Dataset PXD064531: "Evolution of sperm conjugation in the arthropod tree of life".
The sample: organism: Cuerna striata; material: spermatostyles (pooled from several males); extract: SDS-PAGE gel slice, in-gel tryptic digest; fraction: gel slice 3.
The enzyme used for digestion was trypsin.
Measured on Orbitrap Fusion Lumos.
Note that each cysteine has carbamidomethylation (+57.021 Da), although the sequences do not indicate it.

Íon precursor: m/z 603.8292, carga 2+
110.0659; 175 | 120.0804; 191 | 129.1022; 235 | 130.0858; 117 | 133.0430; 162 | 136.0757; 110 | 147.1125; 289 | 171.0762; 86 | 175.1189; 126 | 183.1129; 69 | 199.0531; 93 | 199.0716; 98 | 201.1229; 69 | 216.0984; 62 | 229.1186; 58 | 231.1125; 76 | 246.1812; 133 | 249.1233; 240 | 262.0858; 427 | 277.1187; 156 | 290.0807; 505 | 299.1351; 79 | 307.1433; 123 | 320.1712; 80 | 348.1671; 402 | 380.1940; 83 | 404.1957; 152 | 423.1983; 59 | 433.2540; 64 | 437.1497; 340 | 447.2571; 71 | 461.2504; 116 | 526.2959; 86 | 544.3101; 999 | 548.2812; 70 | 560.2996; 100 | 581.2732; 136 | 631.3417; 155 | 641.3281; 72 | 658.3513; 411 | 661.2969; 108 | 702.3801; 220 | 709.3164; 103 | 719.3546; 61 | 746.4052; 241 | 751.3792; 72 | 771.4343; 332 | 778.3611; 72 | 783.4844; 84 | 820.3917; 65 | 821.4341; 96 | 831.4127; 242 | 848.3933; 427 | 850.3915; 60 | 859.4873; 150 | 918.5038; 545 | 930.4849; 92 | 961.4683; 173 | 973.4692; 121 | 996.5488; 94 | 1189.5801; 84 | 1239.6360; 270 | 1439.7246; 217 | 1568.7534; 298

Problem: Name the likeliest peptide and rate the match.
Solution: [-17.0265]-QVHLSNGEIVK
Conf.: 0.99

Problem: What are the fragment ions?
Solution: b8 (848.39); b3 (348.17); y1 (147.11); y7 (746.41); y1-H2O (129.10); b9 (961.47); y8 (859.49); y2 (246.18); y1-NH3 (130.09); b4 (461.25); y9 (996.55); a3 (320.17); b5 (548.28); a2 (183.11); a8 (820.39); a4 (433.25); b7 (719.35)
Probably mixed in: CEFLNPGGSVK/2 at m/z 604.29, with b2 (290.08); b3 (437.15); y5 (447.26); y6 (544.31); y7 (658.35); y8 (771.43); y9 (918.50)